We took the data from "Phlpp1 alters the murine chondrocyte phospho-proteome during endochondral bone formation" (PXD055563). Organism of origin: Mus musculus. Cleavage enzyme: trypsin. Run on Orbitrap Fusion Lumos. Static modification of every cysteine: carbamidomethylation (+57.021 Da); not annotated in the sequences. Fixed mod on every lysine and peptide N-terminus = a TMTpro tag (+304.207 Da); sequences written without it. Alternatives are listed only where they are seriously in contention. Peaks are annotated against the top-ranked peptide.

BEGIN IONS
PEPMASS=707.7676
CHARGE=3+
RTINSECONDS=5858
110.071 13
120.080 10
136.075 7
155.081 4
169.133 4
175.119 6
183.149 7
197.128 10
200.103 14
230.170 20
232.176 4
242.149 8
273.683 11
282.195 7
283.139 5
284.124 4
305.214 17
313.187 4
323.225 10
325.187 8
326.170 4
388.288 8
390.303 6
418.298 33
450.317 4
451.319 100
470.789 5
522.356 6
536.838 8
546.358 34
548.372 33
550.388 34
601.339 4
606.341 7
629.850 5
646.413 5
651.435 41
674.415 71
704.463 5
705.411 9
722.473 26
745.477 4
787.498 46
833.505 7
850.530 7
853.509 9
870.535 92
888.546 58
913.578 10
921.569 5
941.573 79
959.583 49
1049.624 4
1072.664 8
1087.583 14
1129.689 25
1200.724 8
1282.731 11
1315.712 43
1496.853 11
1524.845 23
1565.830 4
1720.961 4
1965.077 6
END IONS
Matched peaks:
451.319 → y1
550.388 → y2
651.435 → y3
722.473 → y4
850.530 → y5
921.569 → y6
1049.624 → y8
418.298 → b1
546.358 → b2
674.415 → b3
787.498 → b4
888.546 → b5
959.583 → b6
1072.664 → b7
1129.689 → b8
1200.724 → b9
704.463 → y4-H2O
833.505 → y5-NH3
870.535 → b5-H2O
941.573 → b6-H2O
390.303 → a1
200.103 → int AQ
242.149 → int QL
313.187 → int ALGA
305.214 → whole tag
Possible peptides:
1. IQQLTALGAAQATVK	99%
Mods: only the fixed ones
Molecular formula: C82[13C]14H167N21[15N]4O27
Calculated monoisotopic mass: 2120.2814 Da
Precursor mass error: -0.2 ppm
Cleavages seen: 14 of 14
Precursor neutral mass: 2120.281 Da